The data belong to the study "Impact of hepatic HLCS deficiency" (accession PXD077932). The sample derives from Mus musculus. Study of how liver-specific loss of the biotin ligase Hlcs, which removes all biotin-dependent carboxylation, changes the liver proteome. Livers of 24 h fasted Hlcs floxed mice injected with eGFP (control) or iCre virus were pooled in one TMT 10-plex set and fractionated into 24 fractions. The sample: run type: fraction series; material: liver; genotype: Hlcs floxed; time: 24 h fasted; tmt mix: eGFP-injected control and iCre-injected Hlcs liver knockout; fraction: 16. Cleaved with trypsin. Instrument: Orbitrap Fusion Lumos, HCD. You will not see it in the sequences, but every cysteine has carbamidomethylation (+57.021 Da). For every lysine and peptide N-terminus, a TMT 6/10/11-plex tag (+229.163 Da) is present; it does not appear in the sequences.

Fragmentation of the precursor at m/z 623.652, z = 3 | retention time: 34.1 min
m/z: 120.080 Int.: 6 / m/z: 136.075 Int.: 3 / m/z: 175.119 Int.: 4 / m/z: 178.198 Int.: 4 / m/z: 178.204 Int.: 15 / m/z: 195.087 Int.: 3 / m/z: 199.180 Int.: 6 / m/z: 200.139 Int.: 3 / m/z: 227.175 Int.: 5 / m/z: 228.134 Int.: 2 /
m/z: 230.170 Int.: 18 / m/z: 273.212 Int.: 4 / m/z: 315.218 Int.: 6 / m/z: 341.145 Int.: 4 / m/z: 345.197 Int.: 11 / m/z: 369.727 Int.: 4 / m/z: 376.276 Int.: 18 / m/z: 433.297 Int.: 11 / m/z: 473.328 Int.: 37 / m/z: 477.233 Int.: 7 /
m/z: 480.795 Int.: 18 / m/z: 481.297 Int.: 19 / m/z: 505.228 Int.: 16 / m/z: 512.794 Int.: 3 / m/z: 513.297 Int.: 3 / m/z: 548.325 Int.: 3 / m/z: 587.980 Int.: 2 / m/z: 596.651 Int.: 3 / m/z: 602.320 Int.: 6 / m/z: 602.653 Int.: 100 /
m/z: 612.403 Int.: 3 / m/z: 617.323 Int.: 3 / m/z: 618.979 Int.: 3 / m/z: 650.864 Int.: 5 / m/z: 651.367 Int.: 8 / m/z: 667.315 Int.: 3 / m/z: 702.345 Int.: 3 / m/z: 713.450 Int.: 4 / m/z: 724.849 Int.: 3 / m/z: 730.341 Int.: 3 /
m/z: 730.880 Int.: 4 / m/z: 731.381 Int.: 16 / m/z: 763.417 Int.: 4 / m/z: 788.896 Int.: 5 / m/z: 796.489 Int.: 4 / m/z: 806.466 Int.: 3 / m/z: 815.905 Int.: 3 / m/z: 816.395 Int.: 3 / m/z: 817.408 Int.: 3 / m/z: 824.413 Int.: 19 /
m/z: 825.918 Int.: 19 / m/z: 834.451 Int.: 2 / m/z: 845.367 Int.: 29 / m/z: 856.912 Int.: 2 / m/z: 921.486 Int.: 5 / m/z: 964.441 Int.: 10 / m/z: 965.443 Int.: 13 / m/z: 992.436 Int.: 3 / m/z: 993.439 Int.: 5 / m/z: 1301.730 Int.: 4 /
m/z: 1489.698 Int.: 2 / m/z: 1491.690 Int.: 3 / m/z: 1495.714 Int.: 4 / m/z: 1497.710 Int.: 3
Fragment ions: 120.080 = Imm-F, 230.170 = cleaved tag, 315.218 = y3(2+), 341.145 = PQD internal, 345.197 = b1, 376.276 = y1, 473.328 = y2, 477.233 = a2, 480.795 = y6-CH4SO(2+), 481.297 = y6-CH4SO(2+) 13C, 505.228 = b2, 512.794 = y6(2+), 513.297 = y6(2+) 13C, 602.320 = precursor-CH4SO(3+), 612.403 = y3-NH3, 702.345 = a4, 713.450 = y4-NH3, 730.341 = b4, 845.367 = b5, 964.441 = a6, 992.436 = b6
ID: DCPQDFM(+15.99)TRPK - 99%
Calculated mass: 1867.9326 Da | Explained intensity: 41% | Cleavages seen: 8 of 10 | Protein match: DIS3-like exonuclease 2 (Dis3l2, Q8CI75) | Protein positions: 282-292 | Organism: Mus musculus | Observed mass: 1867.934 Da | Order not fixed by the main ion series: P3-Q4, M7-T8